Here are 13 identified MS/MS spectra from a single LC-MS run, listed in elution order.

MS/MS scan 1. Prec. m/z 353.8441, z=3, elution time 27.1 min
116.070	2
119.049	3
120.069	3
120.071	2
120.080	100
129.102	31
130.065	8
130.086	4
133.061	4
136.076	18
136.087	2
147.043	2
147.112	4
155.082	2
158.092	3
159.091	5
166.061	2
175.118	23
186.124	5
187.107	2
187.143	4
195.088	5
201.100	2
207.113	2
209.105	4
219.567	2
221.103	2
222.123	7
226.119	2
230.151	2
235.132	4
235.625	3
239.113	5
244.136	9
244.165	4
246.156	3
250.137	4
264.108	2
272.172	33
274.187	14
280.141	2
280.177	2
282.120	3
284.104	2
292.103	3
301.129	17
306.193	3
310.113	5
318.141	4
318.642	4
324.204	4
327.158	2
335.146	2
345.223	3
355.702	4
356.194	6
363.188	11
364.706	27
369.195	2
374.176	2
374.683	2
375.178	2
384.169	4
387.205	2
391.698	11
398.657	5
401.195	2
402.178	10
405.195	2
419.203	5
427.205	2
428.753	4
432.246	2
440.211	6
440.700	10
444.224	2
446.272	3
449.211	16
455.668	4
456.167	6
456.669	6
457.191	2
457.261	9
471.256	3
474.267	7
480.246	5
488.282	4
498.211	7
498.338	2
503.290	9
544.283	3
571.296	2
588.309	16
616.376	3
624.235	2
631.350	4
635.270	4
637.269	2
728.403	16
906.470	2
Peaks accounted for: 175.12 -> y1 +R, 272.17 -> y2 +P, 387.21 -> y3 +D, 230.15 -> b2 +KT, 544.28 -> b4 +QW, 158.09 -> y1-NH3, 369.20 -> y3-H2O, 159.09 -> W immonium
Hits:
#1 KTQWEDPR - good, 90%

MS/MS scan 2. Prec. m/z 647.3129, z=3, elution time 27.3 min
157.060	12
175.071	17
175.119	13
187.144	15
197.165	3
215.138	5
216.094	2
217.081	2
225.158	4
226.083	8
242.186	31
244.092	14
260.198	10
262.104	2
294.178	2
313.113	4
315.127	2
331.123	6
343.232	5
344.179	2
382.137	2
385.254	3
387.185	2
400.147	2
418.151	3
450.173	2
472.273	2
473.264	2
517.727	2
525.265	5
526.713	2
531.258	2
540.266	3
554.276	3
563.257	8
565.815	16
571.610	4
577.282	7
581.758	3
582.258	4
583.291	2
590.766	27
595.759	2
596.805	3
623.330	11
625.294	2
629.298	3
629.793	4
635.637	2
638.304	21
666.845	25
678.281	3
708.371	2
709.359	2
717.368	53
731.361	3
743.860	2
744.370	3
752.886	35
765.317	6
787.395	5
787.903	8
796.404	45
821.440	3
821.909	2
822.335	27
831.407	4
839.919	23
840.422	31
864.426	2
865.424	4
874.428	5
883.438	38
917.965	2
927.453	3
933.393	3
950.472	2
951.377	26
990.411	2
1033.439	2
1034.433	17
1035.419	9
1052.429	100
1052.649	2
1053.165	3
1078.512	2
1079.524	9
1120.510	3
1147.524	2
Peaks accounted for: 175.12 -> y1 +R, 385.25 -> y3 +PL, 565.82 -> y10^2+, 623.33 -> y11^2+ +D, 666.85 -> y12^2+ +S, 717.37 -> y13^2+ +T, 752.89 -> y14^2+ +A, 796.40 -> y15^2+ +S, 839.92 -> y16^2+ +S, 883.44 -> y17^2+ +S, 175.07 -> b2 +SS, 262.10 -> b3 +S, 708.37 -> y13-H2O^2+, 744.37 -> y14-NH3^2+, 787.40 -> y15-H2O^2+, 831.41 -> y16-NH3^2+, 874.43 -> y17-H2O^2+, 157.06 -> b2-H2O, 244.09 -> b3-H2O, 331.12 -> b4-H2O, 418.15 -> b5-H2O, 217.08 -> internal DT, 787.90 -> y15-H2O^2+ isotope, 840.42 -> y16^2+ isotope
Hits:
#1 SSSSSATSDTATSTQRPLR - firm, 99%
Further peaks fit a co-eluting peptide: LKTEGSDLC(cam)DR [z=2] - 242.19 -> b2, 343.23 -> b3, 450.17 -> y3, 472.27 -> b4, 563.26 -> y4, 678.28 -> y5, 765.32 -> y6, 822.34 -> y7, 951.38 -> y8, 1052.43 -> y9

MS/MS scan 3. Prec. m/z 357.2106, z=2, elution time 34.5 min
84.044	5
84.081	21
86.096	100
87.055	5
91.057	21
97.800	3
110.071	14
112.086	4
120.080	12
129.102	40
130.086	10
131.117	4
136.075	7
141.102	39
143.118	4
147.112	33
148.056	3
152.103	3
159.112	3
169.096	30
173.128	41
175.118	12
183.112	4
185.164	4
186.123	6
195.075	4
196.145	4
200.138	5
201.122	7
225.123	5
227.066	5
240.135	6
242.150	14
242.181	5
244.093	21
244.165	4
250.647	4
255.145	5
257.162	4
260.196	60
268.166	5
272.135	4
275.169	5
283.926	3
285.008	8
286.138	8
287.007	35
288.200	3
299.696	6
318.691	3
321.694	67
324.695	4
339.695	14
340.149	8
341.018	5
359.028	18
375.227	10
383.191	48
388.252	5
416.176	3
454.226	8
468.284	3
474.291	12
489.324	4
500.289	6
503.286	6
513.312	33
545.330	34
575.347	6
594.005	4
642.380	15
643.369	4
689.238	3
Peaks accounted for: 147.11 -> y1 +K, 260.20 -> y2 +I, 375.23 -> y3 +D, 474.29 -> y4 +V, 545.33 -> y5 +A, 642.38 -> y6 +P, 321.69 -> y6^2+, 169.10 -> b2 +AP, 240.14 -> b3 +A, 454.23 -> b5 +VD, 129.10 -> y1-H2O, 130.09 -> y1-NH3, 141.10 -> a2, 268.17 -> internal PAV, 286.14 -> internal AVD, 383.19 -> internal PAVD, 84.08 -> K-NH3 immonium, 86.10 -> L/I immonium
Hits:
#1 APAVDIK - firm, 99%

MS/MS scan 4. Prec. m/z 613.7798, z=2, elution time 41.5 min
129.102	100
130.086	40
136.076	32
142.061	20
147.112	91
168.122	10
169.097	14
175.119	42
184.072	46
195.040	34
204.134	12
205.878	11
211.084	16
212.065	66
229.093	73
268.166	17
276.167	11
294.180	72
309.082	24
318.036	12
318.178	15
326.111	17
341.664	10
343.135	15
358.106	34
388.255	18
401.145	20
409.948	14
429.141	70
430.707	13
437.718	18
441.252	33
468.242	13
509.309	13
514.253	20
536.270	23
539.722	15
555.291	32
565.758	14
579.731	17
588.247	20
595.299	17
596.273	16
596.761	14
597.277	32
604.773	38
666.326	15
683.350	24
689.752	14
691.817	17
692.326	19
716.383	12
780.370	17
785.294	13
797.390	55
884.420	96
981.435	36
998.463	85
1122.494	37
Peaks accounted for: 147.11 -> y1 +K, 294.18 -> y2 +F, 441.25 -> y3 +F, 555.29 -> y4 +N, 683.35 -> y5 +Q, 797.39 -> y6 +N, 884.42 -> y7 +S, 998.46 -> y8 +N, 229.09 -> b2 +NN, 343.14 -> b3 +N, 129.10 -> y1-H2O, 130.09 -> y1-NH3, 666.33 -> y5-NH3, 780.37 -> y6-NH3, 981.44 -> y8-NH3, 211.08 -> b2-H2O, 212.07 -> b2-NH3, 326.11 -> b3-NH3, 604.77 -> prec-H2O^2+
Hits:
#1 NNNSNQNFFK - firm, 99%

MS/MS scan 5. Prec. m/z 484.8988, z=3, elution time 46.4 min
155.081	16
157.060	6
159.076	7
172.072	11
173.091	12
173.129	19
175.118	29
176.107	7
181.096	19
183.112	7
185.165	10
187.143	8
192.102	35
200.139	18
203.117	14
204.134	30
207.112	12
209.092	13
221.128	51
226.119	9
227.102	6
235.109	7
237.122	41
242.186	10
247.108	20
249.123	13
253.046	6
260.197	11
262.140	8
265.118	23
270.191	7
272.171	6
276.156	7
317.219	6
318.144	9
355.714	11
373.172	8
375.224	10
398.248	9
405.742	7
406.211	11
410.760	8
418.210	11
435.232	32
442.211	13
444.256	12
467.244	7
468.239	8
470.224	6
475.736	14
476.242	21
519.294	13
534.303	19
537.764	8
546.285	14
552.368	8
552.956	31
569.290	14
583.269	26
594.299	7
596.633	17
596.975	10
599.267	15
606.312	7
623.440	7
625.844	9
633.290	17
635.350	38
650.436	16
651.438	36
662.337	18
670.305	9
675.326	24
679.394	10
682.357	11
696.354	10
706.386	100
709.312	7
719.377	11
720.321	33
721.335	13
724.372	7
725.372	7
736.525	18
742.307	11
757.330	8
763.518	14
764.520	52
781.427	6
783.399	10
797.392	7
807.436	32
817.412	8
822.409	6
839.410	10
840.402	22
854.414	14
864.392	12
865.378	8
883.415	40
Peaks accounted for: 468.24 -> y4, 583.27 -> y5 +D, 696.35 -> y6 +I, 783.40 -> y7 +S, 854.41 -> y8 +A, 373.17 -> b3 +KED, 470.22 -> b4 +P, 599.27 -> b5 +E, 670.31 -> b6 +A, 757.33 -> b7 +S, 200.14 -> y2-H2O, 227.10 -> b4-NH3^2+
Hits:
#1 KEDPEASIDSYAK - good, 90%
Further peaks fit a co-eluting peptide: YTATVPYR [z=2] - 175.12 -> y1, 265.12 -> b2, 435.23 -> y3, 534.30 -> y4, 635.35 -> y5, 706.39 -> y6, 807.44 -> y7

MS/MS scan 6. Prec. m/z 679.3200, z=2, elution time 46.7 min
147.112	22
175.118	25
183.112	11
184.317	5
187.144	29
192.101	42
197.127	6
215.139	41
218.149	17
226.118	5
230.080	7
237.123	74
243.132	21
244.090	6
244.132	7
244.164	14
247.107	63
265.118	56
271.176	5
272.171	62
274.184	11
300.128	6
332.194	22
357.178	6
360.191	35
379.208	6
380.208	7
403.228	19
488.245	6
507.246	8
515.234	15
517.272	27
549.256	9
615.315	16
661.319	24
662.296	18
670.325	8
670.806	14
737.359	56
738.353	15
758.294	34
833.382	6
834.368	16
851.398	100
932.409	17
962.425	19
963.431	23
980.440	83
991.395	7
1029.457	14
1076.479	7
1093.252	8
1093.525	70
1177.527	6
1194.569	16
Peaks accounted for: 147.11 -> y1 +K, 218.15 -> y2 +A, 332.19 -> y3 +N, 403.23 -> y4 +A, 517.27 -> y5 +N, 737.36 -> y7 +GY, 851.40 -> y8 +N, 980.44 -> y9 +E, 1093.53 -> y10 +L, 1194.57 -> y11 +T, 265.12 -> b2 +YT, 507.25 -> b4 +LE, 834.37 -> y8-NH3, 962.43 -> y9-H2O, 247.11 -> b2-H2O, 360.19 -> b3-H2O, 237.12 -> a2, 670.33 -> prec-H2O^2+, 670.81 -> prec-NH3^2+, 187.14 -> internal TL-CO, 197.13 -> internal TL-H2O, 215.14 -> internal TL, 243.13 -> internal LE, 244.09 -> internal EN, 300.13 -> internal NAN, 357.18 -> internal LEN, 963.43 -> y9-H2O isotope
Hits:
#1 YTLENGYNANAK - firm, 99%

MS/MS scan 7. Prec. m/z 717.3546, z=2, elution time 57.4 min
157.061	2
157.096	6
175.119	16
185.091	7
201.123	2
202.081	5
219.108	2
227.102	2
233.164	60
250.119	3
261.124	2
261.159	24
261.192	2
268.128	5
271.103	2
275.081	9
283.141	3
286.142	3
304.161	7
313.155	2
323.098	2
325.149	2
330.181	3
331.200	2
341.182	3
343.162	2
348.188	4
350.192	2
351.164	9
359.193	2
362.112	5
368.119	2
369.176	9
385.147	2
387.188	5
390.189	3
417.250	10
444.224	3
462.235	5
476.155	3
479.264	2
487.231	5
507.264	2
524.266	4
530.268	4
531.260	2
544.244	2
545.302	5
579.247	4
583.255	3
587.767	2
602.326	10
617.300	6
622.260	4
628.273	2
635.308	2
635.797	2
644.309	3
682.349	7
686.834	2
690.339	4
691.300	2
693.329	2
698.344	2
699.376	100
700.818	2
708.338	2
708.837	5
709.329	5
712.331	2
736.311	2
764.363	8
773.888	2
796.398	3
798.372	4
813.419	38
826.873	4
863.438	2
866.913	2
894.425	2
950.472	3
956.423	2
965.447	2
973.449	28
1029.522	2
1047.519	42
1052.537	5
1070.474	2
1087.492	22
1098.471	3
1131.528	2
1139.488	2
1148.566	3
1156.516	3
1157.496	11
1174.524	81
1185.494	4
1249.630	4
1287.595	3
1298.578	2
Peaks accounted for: 175.12 -> y1 +R, 530.27 -> y5, 617.30 -> y6 +S, 764.36 -> y7 +F, 863.44 -> y8 +V, 950.47 -> y9 +S, 1047.52 -> y10 +P, 524.27 -> y10^2+, 1148.57 -> y11 +T, 1249.63 -> y12 +T, 185.09 -> b2 +SP, 286.14 -> b3 +T, 387.19 -> b4 +T, 1029.52 -> y10-H2O, 1131.53 -> y11-NH3, 268.13 -> b3-H2O, 369.18 -> b4-H2O, 157.10 -> a2, 359.19 -> a4, 708.34 -> prec-H2O^2+, 708.84 -> prec-NH3^2+
Hits:
#1 SPTTPSVFSPSGNR - firm, 99%
Further peaks fit a co-eluting peptide: FLSNC(cam)NPGQLER [z=2] - 261.16 -> b2, 304.16 -> y2, 462.24 -> b4, 545.30 -> y4, 602.33 -> y5, 699.38 -> y6, 736.31 -> b6, 813.42 -> y7, 973.45 -> y8, 1087.49 -> y9, 1174.52 -> y10

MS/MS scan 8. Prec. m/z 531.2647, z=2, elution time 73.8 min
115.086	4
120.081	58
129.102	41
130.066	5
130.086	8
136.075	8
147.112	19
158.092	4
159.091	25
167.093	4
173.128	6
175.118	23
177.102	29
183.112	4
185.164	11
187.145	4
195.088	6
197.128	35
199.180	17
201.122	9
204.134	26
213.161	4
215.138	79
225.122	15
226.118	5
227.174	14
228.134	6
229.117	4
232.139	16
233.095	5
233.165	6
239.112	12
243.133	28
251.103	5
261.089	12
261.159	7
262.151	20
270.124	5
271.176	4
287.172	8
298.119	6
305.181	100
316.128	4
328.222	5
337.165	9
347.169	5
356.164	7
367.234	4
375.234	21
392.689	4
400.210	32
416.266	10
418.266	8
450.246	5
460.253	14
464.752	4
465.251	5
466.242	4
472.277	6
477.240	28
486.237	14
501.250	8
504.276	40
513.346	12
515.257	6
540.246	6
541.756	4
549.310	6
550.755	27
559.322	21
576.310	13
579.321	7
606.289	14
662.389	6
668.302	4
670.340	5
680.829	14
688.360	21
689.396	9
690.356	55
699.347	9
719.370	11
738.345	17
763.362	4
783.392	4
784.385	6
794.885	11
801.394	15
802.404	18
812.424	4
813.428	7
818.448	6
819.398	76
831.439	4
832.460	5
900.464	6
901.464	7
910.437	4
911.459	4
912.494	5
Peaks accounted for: 175.12 -> y1 +R, 232.14 -> y2 +G, 347.17 -> y3 +D, 460.25 -> y4 +L, 559.32 -> y5 +V, 688.36 -> y6 +E, 819.40 -> y7 +M, 243.13 -> b2 +EI, 158.09 -> y1-NH3, 801.39 -> y7-H2O, 225.12 -> b2-H2O, 356.16 -> b3-H2O, 215.14 -> a2
Hits:
#1 EIMEVLDGR - firm, 99%
Further peaks fit a co-eluting peptide: KSDIDEIVLVGGSTR [z=3] - 477.24 -> y5, 576.31 -> y6, 689.40 -> y7, 900.46 -> b8

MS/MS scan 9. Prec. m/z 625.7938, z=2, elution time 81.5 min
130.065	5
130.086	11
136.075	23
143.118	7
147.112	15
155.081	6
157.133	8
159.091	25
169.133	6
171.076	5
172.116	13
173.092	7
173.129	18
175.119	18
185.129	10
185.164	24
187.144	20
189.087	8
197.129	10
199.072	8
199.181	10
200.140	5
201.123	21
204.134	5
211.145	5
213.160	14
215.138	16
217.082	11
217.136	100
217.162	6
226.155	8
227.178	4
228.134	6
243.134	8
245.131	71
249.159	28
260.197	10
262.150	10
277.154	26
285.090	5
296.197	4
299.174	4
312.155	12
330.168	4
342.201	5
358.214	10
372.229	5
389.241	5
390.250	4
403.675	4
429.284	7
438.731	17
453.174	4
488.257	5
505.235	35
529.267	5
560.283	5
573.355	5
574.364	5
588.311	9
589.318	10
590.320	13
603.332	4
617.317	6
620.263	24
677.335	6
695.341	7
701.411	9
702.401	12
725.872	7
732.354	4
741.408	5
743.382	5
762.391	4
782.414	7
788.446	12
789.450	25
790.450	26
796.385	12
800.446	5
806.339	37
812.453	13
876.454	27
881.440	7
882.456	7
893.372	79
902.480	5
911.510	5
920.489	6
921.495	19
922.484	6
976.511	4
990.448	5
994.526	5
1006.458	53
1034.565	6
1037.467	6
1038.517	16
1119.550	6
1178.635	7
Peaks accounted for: 175.12 -> y1 +R, 262.15 -> y2 +S, 505.24 -> y5 +GGE, 620.26 -> y6 +D, 806.34 -> y7 +W, 403.68 -> y7^2+, 893.37 -> y8 +S, 1006.46 -> y9 +L, 1119.55 -> y10 +L, 245.13 -> b2 +ML, 358.21 -> b3 +L, 217.14 -> a2, 159.09 -> W immonium
Hits:
#1 MLLSWDGGESR - firm, 99%
Further peaks fit a co-eluting peptide: ESLMSQAIELK [z=2] - 147.11 -> y1, 217.08 -> b2, 260.20 -> y2, 330.17 -> b3, 389.24 -> y3, 573.36 -> y5, 788.45 -> y7

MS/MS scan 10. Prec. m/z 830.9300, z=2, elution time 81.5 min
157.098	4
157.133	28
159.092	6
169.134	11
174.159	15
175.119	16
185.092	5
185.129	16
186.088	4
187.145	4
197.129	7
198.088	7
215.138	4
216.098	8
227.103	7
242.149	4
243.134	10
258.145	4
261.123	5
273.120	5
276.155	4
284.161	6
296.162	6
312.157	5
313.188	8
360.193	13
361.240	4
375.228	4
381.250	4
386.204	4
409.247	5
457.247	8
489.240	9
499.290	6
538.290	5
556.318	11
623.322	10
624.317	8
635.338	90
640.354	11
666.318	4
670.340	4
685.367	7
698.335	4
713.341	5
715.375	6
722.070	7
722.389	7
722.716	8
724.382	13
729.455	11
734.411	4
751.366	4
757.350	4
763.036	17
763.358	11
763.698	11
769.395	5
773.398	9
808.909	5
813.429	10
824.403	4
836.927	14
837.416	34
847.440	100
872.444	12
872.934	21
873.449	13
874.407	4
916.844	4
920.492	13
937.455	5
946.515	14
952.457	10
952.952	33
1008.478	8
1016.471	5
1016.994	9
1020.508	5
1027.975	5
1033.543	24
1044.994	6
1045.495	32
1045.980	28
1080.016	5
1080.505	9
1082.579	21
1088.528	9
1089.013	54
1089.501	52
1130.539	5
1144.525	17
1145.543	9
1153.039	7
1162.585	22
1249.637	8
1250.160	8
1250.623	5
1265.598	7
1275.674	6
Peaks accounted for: 175.12 -> y1 +R, 847.44 -> y8, 946.52 -> y9 +V, 1033.54 -> y10 +S, 1162.59 -> y11 +E, 1275.67 -> y12 +L, 185.13 -> b2 +AL, 386.20 -> b4 +SN, 499.29 -> b5 +L, 715.38 -> b7 +ES, 1145.54 -> y11-NH3, 698.34 -> b7-NH3, 157.13 -> a2, 284.16 -> internal SVP
Hits:
#1 ALSNLESVPGGYNALR - good, 90%

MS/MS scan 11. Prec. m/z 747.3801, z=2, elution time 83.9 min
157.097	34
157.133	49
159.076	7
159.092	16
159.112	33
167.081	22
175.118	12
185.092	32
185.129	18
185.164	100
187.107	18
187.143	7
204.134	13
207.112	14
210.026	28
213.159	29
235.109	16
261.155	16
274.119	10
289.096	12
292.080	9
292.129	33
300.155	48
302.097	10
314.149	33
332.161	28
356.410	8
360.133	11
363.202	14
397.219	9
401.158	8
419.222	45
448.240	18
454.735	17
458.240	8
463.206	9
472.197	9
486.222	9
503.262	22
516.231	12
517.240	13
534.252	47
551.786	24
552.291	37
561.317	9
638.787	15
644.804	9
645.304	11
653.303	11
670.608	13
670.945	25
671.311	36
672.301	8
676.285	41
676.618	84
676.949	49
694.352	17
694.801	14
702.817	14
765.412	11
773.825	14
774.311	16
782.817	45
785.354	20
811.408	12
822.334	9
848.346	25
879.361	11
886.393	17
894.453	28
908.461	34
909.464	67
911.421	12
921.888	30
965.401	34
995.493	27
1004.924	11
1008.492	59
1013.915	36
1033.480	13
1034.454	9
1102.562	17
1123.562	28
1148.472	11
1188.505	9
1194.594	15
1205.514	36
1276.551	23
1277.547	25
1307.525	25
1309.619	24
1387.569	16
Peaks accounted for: 448.24 -> y4, 561.32 -> y5 +I, 909.46 -> y8 +YNA, 1123.56 -> y10 +DV, 1194.59 -> y11 +A, 1309.62 -> y12 +D, 185.13 -> b2 +AL, 300.16 -> b3 +D, 486.22 -> b5 +AD, 157.13 -> a2
Hits:
#1 ALDADVYNAIATEK - good, 90%

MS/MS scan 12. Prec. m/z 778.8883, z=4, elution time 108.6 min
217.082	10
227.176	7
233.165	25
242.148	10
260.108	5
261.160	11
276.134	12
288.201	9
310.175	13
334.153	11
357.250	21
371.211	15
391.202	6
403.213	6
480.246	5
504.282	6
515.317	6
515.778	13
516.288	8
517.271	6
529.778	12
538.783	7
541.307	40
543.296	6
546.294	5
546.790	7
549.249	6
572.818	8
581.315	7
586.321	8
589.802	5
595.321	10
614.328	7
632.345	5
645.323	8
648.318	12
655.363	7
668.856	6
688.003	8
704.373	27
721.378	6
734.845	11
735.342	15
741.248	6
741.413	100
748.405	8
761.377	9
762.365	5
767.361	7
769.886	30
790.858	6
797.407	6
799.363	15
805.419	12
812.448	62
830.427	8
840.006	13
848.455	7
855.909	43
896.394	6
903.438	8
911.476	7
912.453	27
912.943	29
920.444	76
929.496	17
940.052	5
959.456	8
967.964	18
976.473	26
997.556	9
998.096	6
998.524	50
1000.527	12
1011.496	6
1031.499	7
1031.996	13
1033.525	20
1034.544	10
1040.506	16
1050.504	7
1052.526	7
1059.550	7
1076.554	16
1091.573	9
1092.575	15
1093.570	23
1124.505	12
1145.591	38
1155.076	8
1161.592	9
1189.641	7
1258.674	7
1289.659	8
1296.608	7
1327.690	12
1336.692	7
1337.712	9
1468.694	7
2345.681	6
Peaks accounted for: 310.18 -> y2 +YK, 767.36 -> y6, 896.39 -> y7 +E, 1124.51 -> y9 +DL, 1468.69 -> y12 +SEK, 734.85 -> y12^2+, 799.36 -> y13^2+ +E, 855.91 -> y14^2+ +L, 912.45 -> y15^2+ +I, 976.47 -> y16^2+ +Q, 1040.51 -> y17^2+ +Q, 541.31 -> b5, 704.37 -> b6 +Y, 805.42 -> b7 +T, 403.21 -> b7^2+, 920.44 -> b8 +D, 1033.53 -> b9 +L, 517.27 -> b9^2+, 1161.59 -> b10 +Q, 1289.66 -> b11 +Q, 645.32 -> b11^2+, 1052.53 -> b18^2+, 790.86 -> y13-NH3^2+, 967.96 -> y16-NH3^2+, 1031.50 -> y17-H2O^2+, 1032.00 -> y17-NH3^2+, 903.44 -> b8-NH3, 735.34 -> y12^2+ isotope
Hits:
#1 RLEAAYTDLQQILESEKDLEQAEEYK - firm, 99%
Further peaks fit a co-eluting peptide: ESKKEDLVFIFWAPESAPLK [z=3] - 217.08 -> b2, 357.25 -> y3, 515.32 -> y5, 741.41 -> y7, 812.45 -> y8, 830.43 -> b7, 929.50 -> b8, 998.52 -> y9, 1076.55 -> b9, 1145.59 -> y10, 1189.64 -> b10, 1258.67 -> y11

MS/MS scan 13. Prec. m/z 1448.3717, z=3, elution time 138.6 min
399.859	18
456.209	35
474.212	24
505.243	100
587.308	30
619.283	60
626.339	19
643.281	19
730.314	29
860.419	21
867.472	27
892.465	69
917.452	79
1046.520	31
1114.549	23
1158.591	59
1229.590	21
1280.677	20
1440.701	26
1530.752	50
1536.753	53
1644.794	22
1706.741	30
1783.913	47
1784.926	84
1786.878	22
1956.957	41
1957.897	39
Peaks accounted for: 505.24 -> y4, 619.28 -> y5 +N, 860.42 -> y7 +LQ, 917.45 -> y8 +G, 1158.59 -> y10 +LQ, 1530.75 -> y13 +C(cam)LV, 1783.91 -> y16 +PGV, 892.47 -> y16^2+, 474.21 -> b5, 587.31 -> b6 +I, 1114.55 -> b11, 730.31 -> y6-NH3, 456.21 -> b5-H2O, 1440.70 -> b14-NH3, 1784.93 -> y16 isotope
Hits:
#1 DISSAIQSNPTLTELSLC(cam)TNELGDPGVC(cam)LVLQGLQNPTC(cam)K - good, 90%

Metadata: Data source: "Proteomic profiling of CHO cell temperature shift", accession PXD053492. Organism: Cricetulus griseus. Sample details: strain: CHO-K1 (monoclonal antibody producing); material: cells; medium: SFM-II; treatment: temperature shift to 31 °C. Enzyme used for proteolysis: trypsin. Acquisition: HCD on Orbitrap Eclipse.